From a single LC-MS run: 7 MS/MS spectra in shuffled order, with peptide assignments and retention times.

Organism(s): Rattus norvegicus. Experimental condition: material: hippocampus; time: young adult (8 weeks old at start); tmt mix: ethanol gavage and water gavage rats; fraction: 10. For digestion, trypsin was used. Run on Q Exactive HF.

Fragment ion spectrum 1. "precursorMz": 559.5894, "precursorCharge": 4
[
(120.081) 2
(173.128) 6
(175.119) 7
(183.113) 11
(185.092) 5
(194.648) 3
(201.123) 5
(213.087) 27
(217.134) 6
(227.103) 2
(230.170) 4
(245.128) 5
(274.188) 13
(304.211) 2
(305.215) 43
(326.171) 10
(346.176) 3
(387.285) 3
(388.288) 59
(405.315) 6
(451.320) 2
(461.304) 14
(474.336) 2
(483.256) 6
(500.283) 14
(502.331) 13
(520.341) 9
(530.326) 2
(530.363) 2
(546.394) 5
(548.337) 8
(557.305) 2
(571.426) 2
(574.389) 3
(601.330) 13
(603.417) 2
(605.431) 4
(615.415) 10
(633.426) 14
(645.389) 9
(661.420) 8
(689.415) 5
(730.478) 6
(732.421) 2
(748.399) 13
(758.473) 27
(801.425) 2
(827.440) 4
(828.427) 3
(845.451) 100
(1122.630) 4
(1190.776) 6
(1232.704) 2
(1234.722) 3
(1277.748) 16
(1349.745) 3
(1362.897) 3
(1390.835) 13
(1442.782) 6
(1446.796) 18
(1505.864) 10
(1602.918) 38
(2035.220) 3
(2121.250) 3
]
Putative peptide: LSK(tmtpro)PDLK(tmtpro)PFTPEVR [confident]
Explained peaks:
[
(120.081) 2 [F immonium]
(173.128) 6 [a2]
(175.119) 7 [y1]
(183.113) 11 [b2-H2O]
(185.092) 5 [internal PD-CO]
(194.648) 3 [?]
(201.123) 5 [b2]
(213.087) 27 [internal PD]
(217.134) 6 [internal PF-CO]
(227.103) 2 [internal PE]
(230.170) 4 [?]
(245.128) 5 [internal PF]
(274.188) 13 [y2]
(304.211) 2 [?]
(305.215) 43 [whole tag]
(326.171) 10 [internal PDL]
(346.176) 3 [internal PFT]
(387.285) 3 [?]
(388.288) 59 [?]
(405.315) 6 [?]
(451.320) 2 [?]
(461.304) 14 [?]
(474.336) 2 [?]
(483.256) 6 [y4-NH3]
(500.283) 14 [y4]
(502.331) 13 [internal SK(tmtpro)-H2O]
(520.341) 9 [internal SK(tmtpro)]
(530.326) 2 [?]
(530.363) 2 [internal K(tmtpro)P]
(546.394) 5 [internal LK(tmtpro)]
(548.337) 8 [?]
(557.305) 2 [?]
(571.426) 2 [?]
(574.389) 3 [?]
(601.330) 13 [y5]
(603.417) 2 [?]
(605.431) 4 [a3]
(615.415) 10 [b3-H2O]
(633.426) 14 [b3]
(645.389) 9 [internal K(tmtpro)PD]
(661.420) 8 [internal DLK(tmtpro)]
(689.415) 5 [?]
(730.478) 6 [b4]
(732.421) 2 [internal SK(tmtpro)PD]
(748.399) 13 [y6]
(758.473) 27 [internal K(tmtpro)PDL]
(801.425) 2 [?]
(827.440) 4 [y7-H2O]
(828.427) 3 [y7-NH3]
(845.451) 100 [y7]
(1122.630) 4 [?]
(1190.776) 6 [?]
(1232.704) 2 [?]
(1234.722) 3 [?]
(1277.748) 16 [y8]
(1349.745) 3 [?]
(1362.897) 3 [?]
(1390.835) 13 [y9]
(1442.782) 6 [?]
(1446.796) 18 [?]
(1505.864) 10 [y10]
(1602.918) 38 [y11]
(2035.220) 3 [y12]
(2121.250) 3 [?]
]
Eluted at 59.5 min

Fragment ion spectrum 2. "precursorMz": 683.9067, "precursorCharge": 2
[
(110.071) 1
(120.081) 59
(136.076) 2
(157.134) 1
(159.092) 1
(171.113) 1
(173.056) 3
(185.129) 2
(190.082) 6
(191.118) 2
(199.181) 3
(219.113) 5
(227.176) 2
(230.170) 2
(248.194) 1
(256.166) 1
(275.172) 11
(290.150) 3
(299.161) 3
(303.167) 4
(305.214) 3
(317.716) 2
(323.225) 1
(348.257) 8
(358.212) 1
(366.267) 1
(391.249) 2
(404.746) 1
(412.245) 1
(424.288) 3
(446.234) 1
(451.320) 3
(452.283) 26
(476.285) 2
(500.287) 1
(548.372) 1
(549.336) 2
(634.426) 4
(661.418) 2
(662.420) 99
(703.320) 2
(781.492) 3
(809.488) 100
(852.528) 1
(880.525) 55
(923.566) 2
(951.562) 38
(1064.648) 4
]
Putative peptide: (tmtpro)-FPIFAALLGN [confident]
Explained peaks:
[
(110.071) 1 [?]
(120.081) 59 [F immonium]
(136.076) 2 [?]
(157.134) 1 [internal AL-CO]
(159.092) 1 [?]
(171.113) 1 [internal LG]
(173.056) 3 [y2-NH3]
(185.129) 2 [internal AL]
(190.082) 6 [y2]
(191.118) 2 [internal FA-CO]
(199.181) 3 [internal LL-CO]
(219.113) 5 [internal FA]
(227.176) 2 [internal LL]
(230.170) 2 [?]
(248.194) 1 [?]
(256.166) 1 [internal AAL]
(275.172) 11 [?]
(290.150) 3 [internal FAA]
(299.161) 3 [?]
(303.167) 4 [y3]
(305.214) 3 [whole tag]
(317.716) 2 [?]
(323.225) 1 [?]
(348.257) 8 [?]
(358.212) 1 [internal PIF]
(366.267) 1 [?]
(391.249) 2 [?]
(404.746) 1 [?]
(412.245) 1 [?]
(424.288) 3 [a1]
(446.234) 1 [?]
(451.320) 3 [?]
(452.283) 26 [b1]
(476.285) 2 [?]
(500.287) 1 [internal PIFAA]
(548.372) 1 [?]
(549.336) 2 [b2]
(634.426) 4 [a3]
(661.418) 2 [?]
(662.420) 99 [b3]
(703.320) 2 [?]
(781.492) 3 [a4]
(809.488) 100 [b4]
(852.528) 1 [a5]
(880.525) 55 [b5]
(923.566) 2 [a6]
(951.562) 38 [b6]
(1064.648) 4 [b7]
]
Eluted at 108.0 min

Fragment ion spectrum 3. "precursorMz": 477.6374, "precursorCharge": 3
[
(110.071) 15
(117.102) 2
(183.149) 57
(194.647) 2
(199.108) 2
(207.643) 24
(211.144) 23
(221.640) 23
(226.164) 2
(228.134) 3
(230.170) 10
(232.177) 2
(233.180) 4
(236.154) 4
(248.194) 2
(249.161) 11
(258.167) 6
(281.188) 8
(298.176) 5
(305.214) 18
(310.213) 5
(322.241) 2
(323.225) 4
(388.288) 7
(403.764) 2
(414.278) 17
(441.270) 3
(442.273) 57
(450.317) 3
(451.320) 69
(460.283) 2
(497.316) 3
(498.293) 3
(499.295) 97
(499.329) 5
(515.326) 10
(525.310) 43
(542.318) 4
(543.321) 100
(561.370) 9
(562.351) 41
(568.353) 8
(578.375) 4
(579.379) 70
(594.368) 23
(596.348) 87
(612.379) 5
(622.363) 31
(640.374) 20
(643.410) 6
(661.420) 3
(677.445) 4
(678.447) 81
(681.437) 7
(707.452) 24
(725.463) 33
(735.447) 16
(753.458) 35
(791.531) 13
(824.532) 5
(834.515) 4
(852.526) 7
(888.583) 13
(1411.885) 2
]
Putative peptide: (tmtpro)-HTPIVQK(tmtpro) [confident]
Explained peaks:
[
(110.071) 15 [H immonium]
(117.102) 2 [?]
(183.149) 57 [internal PI-CO]
(194.647) 2 [?]
(199.108) 2 [internal TP]
(207.643) 24 [?]
(211.144) 23 [internal PI]
(221.640) 23 [b1(2+)]
(226.164) 2 [y1(2+)]
(228.134) 3 [internal VQ]
(230.170) 10 [?]
(232.177) 2 [?]
(233.180) 4 [?]
(236.154) 4 [?]
(248.194) 2 [?]
(249.161) 11 [?]
(258.167) 6 [?]
(281.188) 8 [?]
(298.176) 5 [?]
(305.214) 18 [whole tag]
(310.213) 5 [internal PIV]
(322.241) 2 [?]
(323.225) 4 [?]
(388.288) 7 [?]
(403.764) 2 [?]
(414.278) 17 [a1]
(441.270) 3 [?]
(442.273) 57 [b1]
(450.317) 3 [?]
(451.320) 69 [y1]
(460.283) 2 [?]
(497.316) 3 [?]
(498.293) 3 [?]
(499.295) 97 [?]
(499.329) 5 [?]
(515.326) 10 [a2]
(525.310) 43 [b2-H2O]
(542.318) 4 [?]
(543.321) 100 [b2]
(561.370) 9 [y2-H2O]
(562.351) 41 [y2-NH3]
(568.353) 8 [?]
(578.375) 4 [?]
(579.379) 70 [y2]
(594.368) 23 [?]
(596.348) 87 [?]
(612.379) 5 [a3]
(622.363) 31 [b3-H2O]
(640.374) 20 [b3]
(643.410) 6 [?]
(661.420) 3 [y3-NH3]
(677.445) 4 [?]
(678.447) 81 [y3]
(681.437) 7 [?]
(707.452) 24 [?]
(725.463) 33 [a4]
(735.447) 16 [b4-H2O]
(753.458) 35 [b4]
(791.531) 13 [y4]
(824.532) 5 [a5]
(834.515) 4 [b5-H2O]
(852.526) 7 [b5]
(888.583) 13 [y5]
(1411.885) 2 [?]
]
Eluted at 36.7 min

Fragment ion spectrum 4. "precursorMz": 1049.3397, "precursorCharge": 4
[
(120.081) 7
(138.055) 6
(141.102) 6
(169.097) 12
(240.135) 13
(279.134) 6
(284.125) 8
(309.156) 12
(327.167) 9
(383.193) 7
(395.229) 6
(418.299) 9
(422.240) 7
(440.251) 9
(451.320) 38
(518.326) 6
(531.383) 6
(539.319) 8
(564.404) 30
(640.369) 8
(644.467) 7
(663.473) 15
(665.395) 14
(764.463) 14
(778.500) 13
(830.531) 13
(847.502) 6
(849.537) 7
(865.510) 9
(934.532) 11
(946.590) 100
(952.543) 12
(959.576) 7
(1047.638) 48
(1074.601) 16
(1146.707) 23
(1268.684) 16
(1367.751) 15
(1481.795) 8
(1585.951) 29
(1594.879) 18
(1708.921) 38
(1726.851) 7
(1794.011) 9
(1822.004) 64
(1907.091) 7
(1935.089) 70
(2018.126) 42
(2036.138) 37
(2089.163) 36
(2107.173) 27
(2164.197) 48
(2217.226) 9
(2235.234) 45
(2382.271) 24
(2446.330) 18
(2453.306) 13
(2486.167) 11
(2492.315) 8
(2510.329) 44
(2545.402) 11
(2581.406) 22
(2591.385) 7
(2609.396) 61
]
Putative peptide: (tmtpro)-LLLADEN(deam)GHVGGINLLTAGAM(ox)AGVPAASLVTPADVIK(tmtpro) [confident]
Explained peaks:
[
(120.081) 7 [?]
(138.055) 6 [?]
(141.102) 6 [internal PA-CO]
(169.097) 12 [internal PA]
(240.135) 13 [internal PAA]
(279.134) 6 [?]
(284.125) 8 [internal PAD]
(309.156) 12 [?]
(327.167) 9 [internal PAAS]
(383.193) 7 [internal PADV]
(395.229) 6 [?]
(418.299) 9 [b1]
(422.240) 7 [?]
(440.251) 9 [internal PAASL]
(451.320) 38 [y1]
(518.326) 6 [?]
(531.383) 6 [b2]
(539.319) 8 [internal PAASLV]
(564.404) 30 [y2]
(640.369) 8 [?]
(644.467) 7 [b3]
(663.473) 15 [y3]
(665.395) 14 [y10-NH3(2+)]
(764.463) 14 [?]
(778.500) 13 [y4]
(830.531) 13 [b5]
(847.502) 6 [?]
(849.537) 7 [y5]
(865.510) 9 [?]
(934.532) 11 [?]
(946.590) 100 [y6]
(952.543) 12 [?]
(959.576) 7 [b6]
(1047.638) 48 [y7]
(1074.601) 16 [b7]
(1146.707) 23 [y8]
(1268.684) 16 [b9]
(1367.751) 15 [b10]
(1481.795) 8 [b12]
(1585.951) 29 [y13]
(1594.879) 18 [b13]
(1708.921) 38 [b14]
(1726.851) 7 [?]
(1794.011) 9 [a15]
(1822.004) 64 [b15]
(1907.091) 7 [a16]
(1935.089) 70 [b16]
(2018.126) 42 [b17-H2O]
(2036.138) 37 [b17]
(2089.163) 36 [b18-H2O]
(2107.173) 27 [b18]
(2164.197) 48 [b19]
(2217.226) 9 [b20-H2O]
(2235.234) 45 [b20]
(2382.271) 24 [b21]
(2446.330) 18 [b23-CH4SO]
(2453.306) 13 [b22]
(2486.167) 11 [?]
(2492.315) 8 [b23-H2O]
(2510.329) 44 [b23]
(2545.402) 11 [b24-CH4SO]
(2581.406) 22 [a24]
(2591.385) 7 [b24-H2O]
(2609.396) 61 [b24]
]
Eluted at 102.3 min

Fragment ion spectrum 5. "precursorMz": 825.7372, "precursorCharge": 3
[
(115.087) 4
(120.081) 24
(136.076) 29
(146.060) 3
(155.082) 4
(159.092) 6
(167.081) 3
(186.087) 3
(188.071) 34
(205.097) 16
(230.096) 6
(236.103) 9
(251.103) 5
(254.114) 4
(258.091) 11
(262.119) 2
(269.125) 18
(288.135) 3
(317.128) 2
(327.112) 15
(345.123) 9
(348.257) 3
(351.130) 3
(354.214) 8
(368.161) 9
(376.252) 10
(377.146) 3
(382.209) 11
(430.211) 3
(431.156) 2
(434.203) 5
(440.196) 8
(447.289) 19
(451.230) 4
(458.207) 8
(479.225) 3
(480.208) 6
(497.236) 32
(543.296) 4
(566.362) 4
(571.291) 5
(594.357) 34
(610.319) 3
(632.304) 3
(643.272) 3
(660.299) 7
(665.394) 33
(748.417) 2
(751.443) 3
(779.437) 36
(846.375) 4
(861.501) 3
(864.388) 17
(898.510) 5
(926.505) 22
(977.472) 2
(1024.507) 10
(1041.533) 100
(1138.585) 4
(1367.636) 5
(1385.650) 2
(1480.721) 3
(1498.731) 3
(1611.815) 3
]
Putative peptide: (tmtpro)-AAFANFDPC(cam)SLLPGNLDYW [confident]
Explained peaks:
[
(115.087) 4 [?]
(120.081) 24 [F immonium]
(136.076) 29 [Y immonium]
(146.060) 3 [?]
(155.082) 4 [internal PG]
(159.092) 6 [W immonium]
(167.081) 3 [?]
(186.087) 3 [internal AN]
(188.071) 34 [?]
(205.097) 16 [y1]
(230.096) 6 [internal PC(cam)-CO]
(236.103) 9 [?]
(251.103) 5 [?]
(254.114) 4 [?]
(258.091) 11 [internal PC(cam)]
(262.119) 2 [internal NF]
(269.125) 18 [internal PGN]
(288.135) 3 [?]
(317.128) 2 [?]
(327.112) 15 [internal PC(cam)S-H2O]
(345.123) 9 [internal PC(cam)S]
(348.257) 3 [a1]
(351.130) 3 [?]
(354.214) 8 [?]
(368.161) 9 [y2]
(376.252) 10 [b1]
(377.146) 3 [internal NFD]
(382.209) 11 [internal LPGN]
(430.211) 3 [?]
(431.156) 2 [?]
(434.203) 5 [?]
(440.196) 8 [?]
(447.289) 19 [b2]
(451.230) 4 [?]
(458.207) 8 [internal PC(cam)SL]
(479.225) 3 [?]
(480.208) 6 [?]
(497.236) 32 [internal PGNLD]
(543.296) 4 [?]
(566.362) 4 [a3]
(571.291) 5 [internal PC(cam)SLL]
(594.357) 34 [b3]
(610.319) 3 [?]
(632.304) 3 [?]
(643.272) 3 [?]
(660.299) 7 [internal PGNLDY]
(665.394) 33 [b4]
(748.417) 2 [?]
(751.443) 3 [a5]
(779.437) 36 [b5]
(846.375) 4 [y7-H2O]
(861.501) 3 [?]
(864.388) 17 [y7]
(898.510) 5 [a6]
(926.505) 22 [b6]
(977.472) 2 [y8]
(1024.507) 10 [b7-NH3]
(1041.533) 100 [b7]
(1138.585) 4 [b8]
(1367.636) 5 [b10-H2O]
(1385.650) 2 [b10]
(1480.721) 3 [b11-H2O]
(1498.731) 3 [b11]
(1611.815) 3 [b12]
]
Eluted at 107.4 min

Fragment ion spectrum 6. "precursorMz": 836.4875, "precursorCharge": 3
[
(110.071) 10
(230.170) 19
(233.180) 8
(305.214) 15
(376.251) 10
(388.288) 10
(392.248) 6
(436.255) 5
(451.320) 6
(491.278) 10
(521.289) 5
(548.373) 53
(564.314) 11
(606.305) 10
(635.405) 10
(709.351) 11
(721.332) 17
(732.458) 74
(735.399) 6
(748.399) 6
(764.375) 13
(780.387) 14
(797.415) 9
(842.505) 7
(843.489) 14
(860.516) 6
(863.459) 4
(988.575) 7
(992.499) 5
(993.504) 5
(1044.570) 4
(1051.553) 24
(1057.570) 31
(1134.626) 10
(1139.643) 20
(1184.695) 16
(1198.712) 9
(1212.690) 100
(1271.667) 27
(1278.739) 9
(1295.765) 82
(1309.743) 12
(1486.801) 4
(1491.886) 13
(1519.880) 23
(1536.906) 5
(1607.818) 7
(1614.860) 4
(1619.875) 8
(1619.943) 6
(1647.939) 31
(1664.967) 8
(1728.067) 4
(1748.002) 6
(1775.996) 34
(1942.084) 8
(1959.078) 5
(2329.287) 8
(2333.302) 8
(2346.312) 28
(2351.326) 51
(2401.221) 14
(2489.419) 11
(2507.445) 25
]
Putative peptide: (tmtpro)-SEGMAK(tmtpro)PPLQQPSPK(tmtpro) [confident]
Explained peaks:
[
(110.071) 10 [?]
(230.170) 19 [?]
(233.180) 8 [?]
(305.214) 15 [whole tag]
(376.251) 10 [?]
(388.288) 10 [?]
(392.248) 6 [b1]
(436.255) 5 [internal PPLQ]
(451.320) 6 [y1]
(491.278) 10 [?]
(521.289) 5 [b2]
(548.373) 53 [y2]
(564.314) 11 [internal PPLQQ]
(606.305) 10 [?]
(635.405) 10 [y3]
(709.351) 11 [b4]
(721.332) 17 [?]
(732.458) 74 [y4]
(735.399) 6 [?]
(748.399) 6 [?]
(764.375) 13 [?]
(780.387) 14 [b5]
(797.415) 9 [?]
(842.505) 7 [y5-H2O]
(843.489) 14 [y5-NH3]
(860.516) 6 [y5]
(863.459) 4 [?]
(988.575) 7 [y6]
(992.499) 5 [?]
(993.504) 5 [?]
(1044.570) 4 [?]
(1051.553) 24 [?]
(1057.570) 31 [?]
(1134.626) 10 [?]
(1139.643) 20 [?]
(1184.695) 16 [a6]
(1198.712) 9 [y8]
(1212.690) 100 [b6]
(1271.667) 27 [?]
(1278.739) 9 [y9-NH3]
(1295.765) 82 [y9]
(1309.743) 12 [b7]
(1486.801) 4 [?]
(1491.886) 13 [a9]
(1519.880) 23 [b9]
(1536.906) 5 [?]
(1607.818) 7 [?]
(1614.860) 4 [?]
(1619.875) 8 [?]
(1619.943) 6 [a10]
(1647.939) 31 [b10]
(1664.967) 8 [?]
(1728.067) 4 [y10]
(1748.002) 6 [a11]
(1775.996) 34 [b11]
(1942.084) 8 [b13-H2O]
(1959.078) 5 [?]
(2329.287) 8 [?]
(2333.302) 8 [?]
(2346.312) 28 [?]
(2351.326) 51 [?]
(2401.221) 14 [?]
(2489.419) 11 [?]
(2507.445) 25 [precursor]
]
Eluted at 53.1 min

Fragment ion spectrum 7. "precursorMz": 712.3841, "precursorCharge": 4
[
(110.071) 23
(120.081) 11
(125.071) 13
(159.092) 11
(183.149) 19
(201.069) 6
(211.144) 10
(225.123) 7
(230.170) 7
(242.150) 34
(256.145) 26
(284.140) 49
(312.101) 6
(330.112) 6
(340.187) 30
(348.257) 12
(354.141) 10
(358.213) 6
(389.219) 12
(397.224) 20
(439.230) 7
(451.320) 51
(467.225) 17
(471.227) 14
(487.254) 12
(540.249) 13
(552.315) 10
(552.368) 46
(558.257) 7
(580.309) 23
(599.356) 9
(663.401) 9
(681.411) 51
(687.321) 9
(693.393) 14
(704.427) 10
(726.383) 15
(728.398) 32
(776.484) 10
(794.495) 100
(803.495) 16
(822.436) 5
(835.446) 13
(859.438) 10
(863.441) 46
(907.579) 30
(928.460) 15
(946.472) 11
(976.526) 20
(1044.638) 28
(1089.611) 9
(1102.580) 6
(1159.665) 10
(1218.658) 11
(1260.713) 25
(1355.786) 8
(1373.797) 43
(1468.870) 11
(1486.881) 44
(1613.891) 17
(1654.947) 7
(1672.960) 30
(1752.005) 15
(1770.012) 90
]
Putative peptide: IQFPIEMSMPWILTDHILETK(tmtpro) [confident]
Explained peaks:
[
(110.071) 23 [H immonium]
(120.081) 11 [F immonium]
(125.071) 13 [?]
(159.092) 11 [W immonium]
(183.149) 19 [internal PI-CO]
(201.069) 6 [?]
(211.144) 10 [internal PI]
(225.123) 7 [b2-NH3]
(230.170) 7 [?]
(242.150) 34 [b2]
(256.145) 26 [internal PW-CO]
(284.140) 49 [internal PW]
(312.101) 6 [?]
(330.112) 6 [?]
(340.187) 30 [internal PIE]
(348.257) 12 [?]
(354.141) 10 [internal TDH]
(358.213) 6 [internal FPI]
(389.219) 12 [b3]
(397.224) 20 [internal PWI]
(439.230) 7 [?]
(451.320) 51 [y1]
(467.225) 17 [internal LTDH]
(471.227) 14 [internal PIEM]
(487.254) 12 [internal FPIE]
(540.249) 13 [?]
(552.315) 10 [?]
(552.368) 46 [y2]
(558.257) 7 [internal PIEMS]
(580.309) 23 [?]
(599.356) 9 [b5]
(663.401) 9 [y3-H2O]
(681.411) 51 [y3]
(687.321) 9 [?]
(693.393) 14 [?]
(704.427) 10 [?]
(726.383) 15 [internal PWILTD]
(728.398) 32 [b6]
(776.484) 10 [y4-H2O]
(794.495) 100 [y4]
(803.495) 16 [?]
(822.436) 5 [?]
(835.446) 13 [?]
(859.438) 10 [b7]
(863.441) 46 [?]
(907.579) 30 [y5]
(928.460) 15 [b8-H2O]
(946.472) 11 [b8]
(976.526) 20 [?]
(1044.638) 28 [y6]
(1089.611) 9 [?]
(1102.580) 6 [?]
(1159.665) 10 [y7]
(1218.658) 11 [?]
(1260.713) 25 [y8]
(1355.786) 8 [y9-H2O]
(1373.797) 43 [y9]
(1468.870) 11 [y10-H2O]
(1486.881) 44 [y10]
(1613.891) 17 [?]
(1654.947) 7 [y11-H2O]
(1672.960) 30 [y11]
(1752.005) 15 [y12-H2O]
(1770.012) 90 [y12]
]
Eluted at 103.1 min